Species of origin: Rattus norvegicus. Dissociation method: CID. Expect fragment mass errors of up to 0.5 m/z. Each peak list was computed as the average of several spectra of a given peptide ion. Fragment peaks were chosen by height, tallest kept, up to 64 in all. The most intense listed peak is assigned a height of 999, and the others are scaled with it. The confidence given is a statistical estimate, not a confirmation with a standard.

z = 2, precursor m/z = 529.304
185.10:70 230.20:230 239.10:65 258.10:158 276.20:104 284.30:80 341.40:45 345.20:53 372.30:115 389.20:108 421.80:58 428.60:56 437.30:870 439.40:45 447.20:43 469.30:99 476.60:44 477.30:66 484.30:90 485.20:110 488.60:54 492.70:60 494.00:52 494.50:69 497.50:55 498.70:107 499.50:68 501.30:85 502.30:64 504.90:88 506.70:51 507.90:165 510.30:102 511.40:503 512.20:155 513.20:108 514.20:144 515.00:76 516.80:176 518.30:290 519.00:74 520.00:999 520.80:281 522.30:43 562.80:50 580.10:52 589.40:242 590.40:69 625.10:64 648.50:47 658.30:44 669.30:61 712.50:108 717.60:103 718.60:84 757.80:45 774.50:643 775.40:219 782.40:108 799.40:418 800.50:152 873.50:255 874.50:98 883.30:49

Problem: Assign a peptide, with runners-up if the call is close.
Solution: ALVGQAELTR (confidence 99%)

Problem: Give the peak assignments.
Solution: [(276.20, "y2"), (389.20, "y3"), (518.30, "y4"), (589.40, "y5"), (717.60, "y6"), (774.50, "y7"), (873.50, "y8"), (437.30, "y8²⁺"), (494.00, "y9²⁺"), (185.10, "b2"), (284.30, "b3"), (341.40, "b4"), (469.30, "b5"), (669.30, "b7"), (782.40, "b8"), (258.10, "y2-H2O"), (372.30, "y3-NH3"), (501.30, "y4-NH3"), (522.30, "b6-H2O"), (520.00, "parent-H2O²⁺"), (590.40, "y5 iso1"), (775.40, "y7 iso1"), (874.50, "y8 iso1")]

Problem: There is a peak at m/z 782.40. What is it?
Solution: m/z 782.40 is assigned as b8, that is, the first 8 residues (ALVGQAEL), charge 1+.

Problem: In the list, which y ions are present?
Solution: y2, y3, y4, y5, y6, y7, y8 and y9.